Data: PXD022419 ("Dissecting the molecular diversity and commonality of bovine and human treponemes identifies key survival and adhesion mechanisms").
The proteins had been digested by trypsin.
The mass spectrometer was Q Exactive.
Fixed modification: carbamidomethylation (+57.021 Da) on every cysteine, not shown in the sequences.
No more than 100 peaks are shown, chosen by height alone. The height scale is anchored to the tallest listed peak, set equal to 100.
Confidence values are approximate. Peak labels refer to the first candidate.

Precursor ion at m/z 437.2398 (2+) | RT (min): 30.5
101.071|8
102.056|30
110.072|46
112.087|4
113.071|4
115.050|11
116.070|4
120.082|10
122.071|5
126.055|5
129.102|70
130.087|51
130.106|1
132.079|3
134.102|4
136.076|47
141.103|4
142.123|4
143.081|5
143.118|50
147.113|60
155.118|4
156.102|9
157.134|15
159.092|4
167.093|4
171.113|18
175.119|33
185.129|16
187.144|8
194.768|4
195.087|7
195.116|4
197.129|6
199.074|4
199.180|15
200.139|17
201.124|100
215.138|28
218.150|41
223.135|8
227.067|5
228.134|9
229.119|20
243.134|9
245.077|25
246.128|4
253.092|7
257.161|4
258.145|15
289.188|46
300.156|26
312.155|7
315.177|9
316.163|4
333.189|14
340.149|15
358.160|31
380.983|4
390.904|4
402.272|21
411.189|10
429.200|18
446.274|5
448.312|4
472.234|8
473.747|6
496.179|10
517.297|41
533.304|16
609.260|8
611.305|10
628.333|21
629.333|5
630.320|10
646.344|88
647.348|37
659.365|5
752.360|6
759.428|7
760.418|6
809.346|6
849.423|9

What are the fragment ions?
imm(E) 102.056
b2+ 115.050
y1-H2O+ 129.102
y1-NH3+ 130.087
y1-H2O+ 13C 130.106
y1+ 147.113
a3+ 200.139
y2-NH3+ 201.124
y2+ 218.150
b3+ 228.134
y3+ 289.188
int. GLE 300.156
int. LED-H2O 340.149
int. LED 358.160
y4+ 402.272
int. EDIA 429.200
y5+ 517.297
y6-H2O+ 628.333
y6-H2O+ 13C 629.333
y6+ 646.344
y7+ 759.428

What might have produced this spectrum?
GGLEDIAAK
Estimated confidence: high
Looks chimeric with: DINSLTGR, 2+, precursor 438.23. Ions: y1+ 175.119, b2+ 229.119, y3+ 333.189, y4+ 446.274, y5+ 533.304, y6+ 647.348